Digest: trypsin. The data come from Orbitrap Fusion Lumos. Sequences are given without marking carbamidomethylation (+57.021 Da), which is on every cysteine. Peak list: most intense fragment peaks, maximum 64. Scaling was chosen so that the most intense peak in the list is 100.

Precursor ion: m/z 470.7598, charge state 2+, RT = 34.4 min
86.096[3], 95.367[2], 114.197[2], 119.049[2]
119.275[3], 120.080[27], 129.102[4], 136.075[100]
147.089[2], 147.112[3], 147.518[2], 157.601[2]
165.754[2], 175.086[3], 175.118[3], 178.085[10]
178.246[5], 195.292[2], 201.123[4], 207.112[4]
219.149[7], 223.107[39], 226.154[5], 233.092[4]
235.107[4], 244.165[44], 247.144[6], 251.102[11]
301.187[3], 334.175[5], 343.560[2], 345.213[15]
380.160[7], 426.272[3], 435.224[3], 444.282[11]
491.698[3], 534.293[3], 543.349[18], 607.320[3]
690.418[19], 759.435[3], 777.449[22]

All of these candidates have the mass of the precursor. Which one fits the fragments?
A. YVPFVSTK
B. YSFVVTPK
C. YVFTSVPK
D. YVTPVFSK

Answer: B
Totals of matched b and y ions: 2 for A, 8 for B, 3 for C and 2 for D.

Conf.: 99%
Peak annotations:
136.075,Imm-Y
244.165,y2
223.107,a2
120.080,Imm-F
777.449,y7
690.418,y6
543.349,y5
345.213,y3
444.282,y4
251.102,b2
219.149,internal-FV-CO
380.160,b3-H2O
247.144,internal-FV
334.175,internal-SFV
226.154,y2-H2O
201.123,internal-VT
129.102,y1-H2O
235.107,internal-SF
233.092,b2-H2O
207.112,internal-SF-CO
759.435,y7-H2O
147.112,y1
426.272,y4-H2O